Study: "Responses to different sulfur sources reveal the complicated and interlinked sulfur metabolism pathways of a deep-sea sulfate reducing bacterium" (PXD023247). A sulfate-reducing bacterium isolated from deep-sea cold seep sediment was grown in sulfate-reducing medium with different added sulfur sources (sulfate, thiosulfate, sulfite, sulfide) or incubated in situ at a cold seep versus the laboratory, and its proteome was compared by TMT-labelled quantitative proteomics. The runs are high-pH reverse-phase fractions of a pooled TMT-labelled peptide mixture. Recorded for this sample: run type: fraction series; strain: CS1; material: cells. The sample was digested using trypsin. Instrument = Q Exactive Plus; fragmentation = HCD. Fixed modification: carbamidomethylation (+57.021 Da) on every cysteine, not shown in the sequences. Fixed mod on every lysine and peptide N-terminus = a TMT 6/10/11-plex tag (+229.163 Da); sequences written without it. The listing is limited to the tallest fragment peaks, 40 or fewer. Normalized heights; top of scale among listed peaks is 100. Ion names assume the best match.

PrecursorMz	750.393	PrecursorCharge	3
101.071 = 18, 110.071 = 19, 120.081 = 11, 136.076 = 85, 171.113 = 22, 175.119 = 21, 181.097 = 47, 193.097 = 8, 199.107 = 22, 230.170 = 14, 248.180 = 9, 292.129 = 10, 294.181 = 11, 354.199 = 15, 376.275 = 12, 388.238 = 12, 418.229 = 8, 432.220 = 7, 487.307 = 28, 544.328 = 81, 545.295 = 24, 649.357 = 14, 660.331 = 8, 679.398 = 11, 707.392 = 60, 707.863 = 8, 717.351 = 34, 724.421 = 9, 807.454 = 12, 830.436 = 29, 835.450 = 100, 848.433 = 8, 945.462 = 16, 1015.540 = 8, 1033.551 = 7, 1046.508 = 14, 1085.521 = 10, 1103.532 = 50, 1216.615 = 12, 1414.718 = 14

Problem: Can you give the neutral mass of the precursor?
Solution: The expression (m/z − 1.00728) × 3 evaluates to 2248.157 Da.

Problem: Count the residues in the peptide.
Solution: 19 residues in total.

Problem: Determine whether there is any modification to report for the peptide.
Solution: No modification to report.

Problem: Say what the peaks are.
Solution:
ion	m/z
Q immonium	101.07
Y immonium	136.08
internal AV	171.11
y1	175.12
internal PT-H2O	181.10
internal PT	199.11
intact tag	230.17
internal YQ	292.13
b2	388.24
y3	432.22
b3	487.31
b4	544.33
y5	660.33
a5	679.40
b5	707.39
y13++	707.86
y6	717.35
a6	807.45
y7	830.44
b6	835.45
y8	945.46
b8-H2O	1015.54
b8	1033.55
y9	1046.51
y10-H2O	1085.52
y10	1103.53
y11	1216.62
y13	1414.72

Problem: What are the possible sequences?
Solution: SAVGYQPTLGTDLGDLQER
P(correct): 0.99
Next best: none found

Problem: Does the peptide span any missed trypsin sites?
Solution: None present.